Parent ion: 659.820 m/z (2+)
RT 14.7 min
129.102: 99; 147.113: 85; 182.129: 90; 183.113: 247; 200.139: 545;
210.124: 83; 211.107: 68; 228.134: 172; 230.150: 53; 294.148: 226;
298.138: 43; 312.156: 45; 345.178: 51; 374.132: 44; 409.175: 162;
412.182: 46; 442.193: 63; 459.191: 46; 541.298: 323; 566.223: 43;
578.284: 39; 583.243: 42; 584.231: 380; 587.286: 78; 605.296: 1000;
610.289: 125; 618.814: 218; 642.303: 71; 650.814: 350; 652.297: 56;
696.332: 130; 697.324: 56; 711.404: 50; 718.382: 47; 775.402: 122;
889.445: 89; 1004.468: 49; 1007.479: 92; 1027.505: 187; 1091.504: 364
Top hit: QVSDNGLPVDM(ox)K
Estimated confidence: very strong, 99%
Formula: C54H91N15O21S
Theoretical neutral mass: 1317.6235 Da
Backbone bonds with an ion: 9 of 11
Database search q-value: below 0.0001
Measured neutral mass: 1317.625 Da
Residues whose order the peaks leave open: Q1-V2, P8-V9
Peak labels: 147.113 y1+, 294.148 y2+, 409.175 y3+, 605.296 y5+, 718.382 y6+, 775.402 y7+, 889.445 y8+, 1004.468 y9+, 1091.504 y10+, 228.134 b2+, 129.102 y1-H2O+, 230.150 y2-CH4SO+, 345.178 y3-CH4SO+, 541.298 y5-CH4SO+, 587.286 y5-H2O+, 711.404 y7-CH4SO+, 1027.505 y10-CH4SO+, 210.124 b2-H2O+, 211.107 b2-NH3+, 298.138 b3-NH3+, 412.182 b4-H2O+, 583.243 b6-H2O+, 584.231 b6-NH3+, 696.332 b7-H2O+, 1007.479 b10-H2O+, 200.139 a2+, 650.814 parent-H2O++, 312.156 internal PVD, 374.132 internal SDNG, 459.191 internal PVDM(ox)

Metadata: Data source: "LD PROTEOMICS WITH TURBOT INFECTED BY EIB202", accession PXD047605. The sample derives from Scophthalmus maximus. Experimental condition: material: liver lipid droplets; time: 48 hours post-injection; treatment: PBS injection (control). The digesting enzyme was trypsin. Data were collected with HCD fragmentation on Q Exactive HF.